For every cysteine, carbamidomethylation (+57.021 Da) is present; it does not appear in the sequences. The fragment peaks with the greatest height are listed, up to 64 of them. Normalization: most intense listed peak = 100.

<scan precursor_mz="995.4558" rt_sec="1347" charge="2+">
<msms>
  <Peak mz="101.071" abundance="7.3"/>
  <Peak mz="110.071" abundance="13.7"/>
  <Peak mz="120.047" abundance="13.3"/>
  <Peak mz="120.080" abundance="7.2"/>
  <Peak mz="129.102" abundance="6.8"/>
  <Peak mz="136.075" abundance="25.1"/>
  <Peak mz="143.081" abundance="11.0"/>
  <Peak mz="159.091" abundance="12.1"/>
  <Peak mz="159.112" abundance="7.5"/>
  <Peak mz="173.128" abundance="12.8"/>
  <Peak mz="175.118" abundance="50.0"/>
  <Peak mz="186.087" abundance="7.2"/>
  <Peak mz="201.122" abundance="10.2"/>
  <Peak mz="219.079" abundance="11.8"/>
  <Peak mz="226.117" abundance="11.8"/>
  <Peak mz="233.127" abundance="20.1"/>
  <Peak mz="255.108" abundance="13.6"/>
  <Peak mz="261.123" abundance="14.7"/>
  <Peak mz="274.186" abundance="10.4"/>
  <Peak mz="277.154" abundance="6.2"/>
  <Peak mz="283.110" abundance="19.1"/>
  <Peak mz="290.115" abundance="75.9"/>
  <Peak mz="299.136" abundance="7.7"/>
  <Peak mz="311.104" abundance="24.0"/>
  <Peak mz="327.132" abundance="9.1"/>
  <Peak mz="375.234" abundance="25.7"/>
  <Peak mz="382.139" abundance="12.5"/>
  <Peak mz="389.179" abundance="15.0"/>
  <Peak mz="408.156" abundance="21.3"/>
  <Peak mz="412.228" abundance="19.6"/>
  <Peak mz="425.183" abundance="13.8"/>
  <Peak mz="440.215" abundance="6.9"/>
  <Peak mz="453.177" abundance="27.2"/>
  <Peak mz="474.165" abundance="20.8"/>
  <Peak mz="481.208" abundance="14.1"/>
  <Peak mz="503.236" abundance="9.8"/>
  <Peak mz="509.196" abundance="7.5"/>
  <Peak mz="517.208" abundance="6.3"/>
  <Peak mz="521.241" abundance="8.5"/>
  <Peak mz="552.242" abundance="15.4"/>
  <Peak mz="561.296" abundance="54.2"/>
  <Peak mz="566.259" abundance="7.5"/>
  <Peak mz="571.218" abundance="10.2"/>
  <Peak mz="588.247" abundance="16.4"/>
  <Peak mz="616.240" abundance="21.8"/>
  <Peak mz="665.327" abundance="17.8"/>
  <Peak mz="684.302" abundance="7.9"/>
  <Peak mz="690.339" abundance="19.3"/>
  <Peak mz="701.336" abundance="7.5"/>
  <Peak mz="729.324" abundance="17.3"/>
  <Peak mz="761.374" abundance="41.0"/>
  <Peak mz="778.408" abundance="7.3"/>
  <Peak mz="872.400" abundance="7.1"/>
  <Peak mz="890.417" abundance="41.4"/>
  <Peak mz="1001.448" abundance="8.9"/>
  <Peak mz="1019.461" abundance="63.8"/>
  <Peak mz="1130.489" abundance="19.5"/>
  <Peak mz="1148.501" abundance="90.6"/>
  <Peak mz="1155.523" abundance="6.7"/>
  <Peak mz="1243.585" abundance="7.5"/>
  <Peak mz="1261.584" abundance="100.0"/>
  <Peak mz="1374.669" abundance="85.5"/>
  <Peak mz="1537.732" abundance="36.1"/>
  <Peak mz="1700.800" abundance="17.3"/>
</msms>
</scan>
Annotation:
m/z 175.118: y1
m/z 274.186: y2
m/z 375.234: y3
m/z 561.296: y5
m/z 690.339: y6
m/z 761.374: y7
m/z 890.417: y8
m/z 1019.461: y9
m/z 1148.501: y10
m/z 1261.584: y11
m/z 1374.669: y12
m/z 1537.732: y13
m/z 1700.800: y14
m/z 143.081: b2
m/z 290.115: b3
m/z 453.177: b4
m/z 616.240: b5
m/z 729.324: b6
m/z 872.400: y8-H2O
m/z 1001.448: y9-H2O
m/z 1130.489: y10-H2O
m/z 1243.585: y11-H2O
m/z 226.117: b3-CH4SO
m/z 389.179: b4-CH4SO
m/z 552.242: b5-CH4SO
m/z 665.327: b6-CH4SO
m/z 778.408: b7-CH4SO
m/z 425.183: a4
m/z 588.247: a5
m/z 173.128: int. TV-CO
m/z 201.122: int. TV
m/z 219.079: int. AM[+15.9949]
m/z 277.154: int. YL
m/z 283.110: int. M[+15.9949]Y-CO
m/z 299.136: int. YY-CO
m/z 311.104: int. M[+15.9949]Y
m/z 327.132: int. YY
m/z 382.139: int. AM[+15.9949]Y
m/z 440.215: int. YYL
m/z 474.165: int. M[+15.9949]YY
m/z 136.075: imm. Y
Peptide call: AAM[+15.9949]YYLLEEEAEGETVR
Assignment confidence: confident
Close rivals: n/a
Formula: C86H132N20O32S; Monoisotopic mass: 1988.9037 Da; Error: -3.4 ppm; Intensity explained: 81%; Bonds covered: 14 of 16; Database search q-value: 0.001; Protein match: NACHT, LRR and PYD domains-containing protein 3 (Nlrp3, Q8R4B8); Species: Mus musculus

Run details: Organism(s): Mus musculus. Protease used: trypsin. Recorded with HCD fragmentation (instrument: Q Exactive HF).